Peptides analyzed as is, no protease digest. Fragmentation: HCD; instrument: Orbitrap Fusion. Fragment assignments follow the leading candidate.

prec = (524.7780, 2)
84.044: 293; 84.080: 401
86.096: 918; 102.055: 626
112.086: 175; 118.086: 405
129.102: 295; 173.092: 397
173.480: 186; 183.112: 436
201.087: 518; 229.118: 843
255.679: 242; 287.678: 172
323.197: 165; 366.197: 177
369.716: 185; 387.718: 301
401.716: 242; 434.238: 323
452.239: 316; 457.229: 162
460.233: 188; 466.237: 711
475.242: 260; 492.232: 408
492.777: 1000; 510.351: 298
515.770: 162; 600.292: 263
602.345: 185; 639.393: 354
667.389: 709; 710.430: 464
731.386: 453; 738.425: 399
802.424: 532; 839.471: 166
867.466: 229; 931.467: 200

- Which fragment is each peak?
  492.777	precursor-CH4SO++
86.096	imm(L/I)
229.118	y2-H2O
466.237	b8++
667.389	b6-CH4SO
102.055	imm(E)
802.424	b7
731.386	b6
118.086	y1
84.080	imm(K-NH3)
738.425	b7-CH4SO
84.044	imm(E-H2O)
401.716	b7++
867.466	b8-CH4SO
931.467	b8
602.345	b5
366.197	b6++
112.086	imm(R-NH3)
515.770	precursor-H2O++
457.229	b8-H2O++

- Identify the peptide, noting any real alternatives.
  1. RM[Oxidation]KGLEAEV [99%]

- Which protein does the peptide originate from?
  1-phosphatidylinositol 4,5-bisphosphate phosphodiesterase beta-2 (PLCB2, Q00722), residues 1130 to 1138.

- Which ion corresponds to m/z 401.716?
  m/z 401.716: b7++, the first 7 residues (RMKGLEA), charge 2+.

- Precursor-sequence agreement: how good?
  The m/z should be 524.7764 in theory, so the error is +3.0 ppm.

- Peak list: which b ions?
  b5, b6, b7 and b8.